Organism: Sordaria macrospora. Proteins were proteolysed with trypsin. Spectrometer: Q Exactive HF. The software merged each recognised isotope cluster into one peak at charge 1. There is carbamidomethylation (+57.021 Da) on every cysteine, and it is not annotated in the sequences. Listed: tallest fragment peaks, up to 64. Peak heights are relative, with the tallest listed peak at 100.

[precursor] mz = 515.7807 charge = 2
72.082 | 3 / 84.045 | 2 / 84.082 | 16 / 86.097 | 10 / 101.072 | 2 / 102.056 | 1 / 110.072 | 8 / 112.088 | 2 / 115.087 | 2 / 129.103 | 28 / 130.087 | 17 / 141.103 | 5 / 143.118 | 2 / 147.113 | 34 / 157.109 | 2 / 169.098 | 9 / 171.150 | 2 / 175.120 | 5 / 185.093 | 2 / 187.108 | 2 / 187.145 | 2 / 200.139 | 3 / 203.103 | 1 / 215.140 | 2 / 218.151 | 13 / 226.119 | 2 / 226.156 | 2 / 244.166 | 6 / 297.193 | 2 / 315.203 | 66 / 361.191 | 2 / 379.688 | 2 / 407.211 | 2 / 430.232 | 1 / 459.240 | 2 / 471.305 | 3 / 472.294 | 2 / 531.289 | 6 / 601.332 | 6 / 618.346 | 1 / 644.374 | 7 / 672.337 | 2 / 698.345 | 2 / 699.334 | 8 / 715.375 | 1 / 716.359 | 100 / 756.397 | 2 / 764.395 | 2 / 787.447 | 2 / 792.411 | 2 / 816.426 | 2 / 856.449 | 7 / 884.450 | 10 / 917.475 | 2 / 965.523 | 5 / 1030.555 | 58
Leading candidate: RITTEDPAK
Posterior probability: 99%
Mods: none; Elemental formula: C43H75N13O16; Precursor error: +1.3 ppm; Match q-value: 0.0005; Neutral mass: 1029.547 Da; Peptide ends: one end was not made by the enzyme; Stretches of unproven order: R1-T4
Fragment annotation:
b6 716.359
y3 315.203
p 1030.555
y1 147.113
y1-H2O 129.103
y1-NH3 130.087
imm. K-NH3 84.082
y2 218.151
imm. L/I 86.097
b8 884.450
int. PA 169.098
b6-NH3 699.334
y8-H2O 856.449
b5 601.332
int. PA-CO 141.103
y2-H2O 200.139
int. IT 215.140
y3-H2O 297.193
int. IT-CO 187.145
imm. E-H2O 84.045
b6-H2O 698.345
b4 472.294
int. TT-H2O 185.093
imm. R-NH3 112.088
b7 2+ 407.211
int. TT 203.103
y4 430.232
imm. E 102.056